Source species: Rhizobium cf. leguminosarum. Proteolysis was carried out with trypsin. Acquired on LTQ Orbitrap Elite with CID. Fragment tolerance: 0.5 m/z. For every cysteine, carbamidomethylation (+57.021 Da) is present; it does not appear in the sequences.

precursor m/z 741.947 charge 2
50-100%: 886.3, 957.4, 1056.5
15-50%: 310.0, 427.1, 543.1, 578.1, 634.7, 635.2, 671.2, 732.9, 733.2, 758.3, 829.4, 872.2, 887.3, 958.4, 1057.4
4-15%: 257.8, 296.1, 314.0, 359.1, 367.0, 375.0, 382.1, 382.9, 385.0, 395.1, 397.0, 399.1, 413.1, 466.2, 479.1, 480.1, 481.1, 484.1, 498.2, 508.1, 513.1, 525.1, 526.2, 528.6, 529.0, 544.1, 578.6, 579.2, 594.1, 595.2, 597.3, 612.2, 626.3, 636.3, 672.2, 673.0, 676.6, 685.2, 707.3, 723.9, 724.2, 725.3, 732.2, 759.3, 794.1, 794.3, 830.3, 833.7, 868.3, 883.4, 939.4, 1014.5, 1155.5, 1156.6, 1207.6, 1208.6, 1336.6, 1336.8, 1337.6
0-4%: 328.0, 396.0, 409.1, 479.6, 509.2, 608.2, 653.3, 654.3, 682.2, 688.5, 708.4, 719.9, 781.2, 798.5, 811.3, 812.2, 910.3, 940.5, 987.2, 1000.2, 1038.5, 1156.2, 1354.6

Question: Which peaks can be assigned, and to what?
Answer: y3+ (375.0); y5+ (543.1); y6+ (671.2); y7+ (758.3); y8+ (829.4); y9+ (886.3); y10+ (957.4); y10++ (479.1); y11+ (1056.5); y11++ (528.6); y12+ (1155.5); y12++ (578.1); y13++ (634.7); b3+ (328.0); b4+ (427.1); b6+ (597.3); b8+ (725.3); b13+ (1207.6); b14+ (1336.6); y6-H2O+ (653.3); y8-H2O+ (811.3); y9-H2O+ (868.3); y10-H2O+ (939.4); y11-H2O+ (1038.5); b3-H2O+ (310.0); b4-H2O+ (409.1); b5-H2O+ (508.1); b8-H2O+ (707.3); b9-H2O+ (794.3); a4+ (399.1); a5+ (498.2); parent-H2O++ (732.9); y5+ isotope (544.1); y6+ isotope (672.2); y7+ isotope (759.3); y8+ isotope (830.3); y9+ isotope (887.3); y10+ isotope (958.4); y11+ isotope (1057.4)

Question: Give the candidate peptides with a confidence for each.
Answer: ITIVVAGASKPAVEK
Conf.: confident

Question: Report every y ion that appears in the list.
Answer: y3, y5, y6, y7, y8, y9, y10, y11, y12 and y13.

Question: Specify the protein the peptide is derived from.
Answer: Large ribosomal subunit protein uL15 (rplO, B5ZYV4, Rhizobium leguminosarum), residues 126 to 140; number of other genes with the same peptide: 1.